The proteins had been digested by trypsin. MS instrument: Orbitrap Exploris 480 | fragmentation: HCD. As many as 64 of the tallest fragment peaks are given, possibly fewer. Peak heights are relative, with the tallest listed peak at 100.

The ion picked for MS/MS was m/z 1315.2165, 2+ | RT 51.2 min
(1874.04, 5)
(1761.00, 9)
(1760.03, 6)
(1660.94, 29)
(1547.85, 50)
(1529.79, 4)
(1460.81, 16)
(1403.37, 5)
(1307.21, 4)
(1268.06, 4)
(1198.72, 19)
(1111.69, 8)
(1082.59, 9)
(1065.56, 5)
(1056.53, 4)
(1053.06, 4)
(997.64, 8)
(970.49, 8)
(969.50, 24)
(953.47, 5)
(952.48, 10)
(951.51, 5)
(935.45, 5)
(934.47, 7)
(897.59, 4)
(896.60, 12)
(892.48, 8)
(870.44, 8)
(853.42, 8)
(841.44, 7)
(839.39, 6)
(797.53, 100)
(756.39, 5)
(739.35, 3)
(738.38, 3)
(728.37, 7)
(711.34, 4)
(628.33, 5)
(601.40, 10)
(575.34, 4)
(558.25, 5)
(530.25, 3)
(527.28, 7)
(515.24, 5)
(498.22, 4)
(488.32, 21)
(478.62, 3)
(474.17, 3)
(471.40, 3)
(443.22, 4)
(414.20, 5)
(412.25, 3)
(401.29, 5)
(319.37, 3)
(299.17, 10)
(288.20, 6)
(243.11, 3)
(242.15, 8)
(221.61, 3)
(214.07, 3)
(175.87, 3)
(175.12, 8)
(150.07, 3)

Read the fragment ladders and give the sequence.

Given a precursor m/z of 1315.2165 and a charge of 2+, the neutral mass equals 2628.418 Da.

y series from the C-terminal end, starting value H2O + H+ (19.018):
y1 175.12: +156.10 = R
y2 288.20: +113.08 = L/I
y3 401.29: +113.09 = L/I
y4 488.32: +87.03 = S
y5 601.40: +113.08 = L/I
y7 797.53: +196.13 = a gap that fits P + V (order open)
y8 896.60: +99.07 = V
y9 997.64: +101.04 = T
y10 1111.69: +114.05 = N
y11 1198.72: +87.03 = S
y13 1460.81: +262.09 = a gap that fits D + F, or M + M (order open)
y14 1547.85: +87.04 = S
y15 1660.94: +113.09 = L/I
y16 1760.03: +99.09 = V
Last y ion to MH+: 869.40 = an unassigned stretch

b series, read from the N-terminus, beginning at a proton (1.007):
b2 242.15: +241.14 = a gap that fits L/I + Q (order open)
b3 299.17: +57.02 = G
b4 412.25: +113.08 = L/I
b5 527.28: +115.03 = D
b6 628.33: +101.05 = T
b7 756.39: +128.06 = Q
b8 870.44: +114.05 = N
b9 969.50: +99.06 = V
b10 1082.59: +113.09 = L/I

These singly charged ions give only part of the sequence: <gap 241.14>GLDTQNVLS<gap 262.09>SNTV<gap 196.13>LSLLR. L stands for leucine or isoleucine, which have the same mass.

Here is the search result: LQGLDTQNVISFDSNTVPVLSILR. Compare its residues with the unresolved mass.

- LQ: calculated 241.143, observed 241.14
- FD: calculated 262.095, observed 262.09
- PV: calculated 196.121, observed 196.13
Its calculated mass is 2628.412 Da, and the precursor gives 2628.418.

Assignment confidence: confident, 99%
Marked peaks: {"175.12": "y(1)", "288.20": "y(2)", "401.29": "y(3)", "488.32": "y(4)", "601.40": "y(5)", "797.53": "y(7)", "896.60": "y(8)", "997.64": "y(9)", "1111.69": "y(10)", "1198.72": "y(11)", "1460.81": "y(13)", "1547.85": "y(14)", "1660.94": "y(15)", "1760.03": "y(16)", "1874.04": "y(17)", "242.15": "b(2)", "299.17": "b(3)", "412.25": "b(4)", "527.28": "b(5)", "628.33": "b(6)", "756.39": "b(7)", "870.44": "b(8)", "969.50": "b(9)", "1082.59": "b(10)", "738.38": "b(7)-H2O", "739.35": "b(7)-NH3", "853.42": "b(8)-NH3", "952.48": "b(9)-NH3", "1065.56": "b(10)-NH3", "414.20": "int QGLD", "443.22": "int TQNV"}